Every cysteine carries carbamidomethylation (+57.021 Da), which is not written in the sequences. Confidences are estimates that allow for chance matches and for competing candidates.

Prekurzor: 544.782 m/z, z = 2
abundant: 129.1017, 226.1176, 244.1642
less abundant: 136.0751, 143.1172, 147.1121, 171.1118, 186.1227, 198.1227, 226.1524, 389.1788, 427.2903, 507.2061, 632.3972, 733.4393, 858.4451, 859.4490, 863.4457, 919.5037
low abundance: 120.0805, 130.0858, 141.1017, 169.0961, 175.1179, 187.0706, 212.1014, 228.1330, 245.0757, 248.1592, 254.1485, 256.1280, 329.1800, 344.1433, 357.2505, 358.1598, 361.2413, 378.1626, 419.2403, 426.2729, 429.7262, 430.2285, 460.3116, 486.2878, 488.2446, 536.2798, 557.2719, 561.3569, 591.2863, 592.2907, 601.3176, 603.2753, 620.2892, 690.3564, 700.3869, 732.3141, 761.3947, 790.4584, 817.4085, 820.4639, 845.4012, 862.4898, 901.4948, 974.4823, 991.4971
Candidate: PQYVDQ[Deamidated]IPK
Reliability: 0.99
Calculated monoisotopic mass: 1087.5550 Da
Bond coverage: 8 of 8
From protein: ATP-binding cassette sub-family E member 1 (ABCE1, P61221)
Location: 170-178
Taxon: Homo sapiens
Residues the ladder does not order: none
Annotated peaks:
244.16,y2
129.10,y1-H2O
226.12,b2
863.45,y7
147.11,y1
507.21,internal YVDQ[Deamidated]
198.12,a2
226.15,y2-H2O
389.18,b3
136.08,immonium Y
732.31,b6
700.39,y6
991.50,y8
130.09,y1-NH3
486.29,y4
603.28,b5
488.24,b4
601.32,y5
358.16,internal DQ[Deamidated]I
817.41,a7
845.40,b7
974.48,y8-NH3
357.25,y3
378.16,internal YVD
344.14,internal VDQ[Deamidated]

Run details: Sample organism: Homo sapiens. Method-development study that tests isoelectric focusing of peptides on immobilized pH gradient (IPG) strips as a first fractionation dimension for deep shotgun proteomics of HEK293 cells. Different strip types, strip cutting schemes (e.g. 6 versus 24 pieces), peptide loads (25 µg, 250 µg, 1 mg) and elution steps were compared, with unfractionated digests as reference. Recorded for this sample: run type: fraction series; strain: HEK293; material: cells; dose: 1 mg peptide; fraction: 04. Protease used: trypsin. Fragmentation technique: HCD.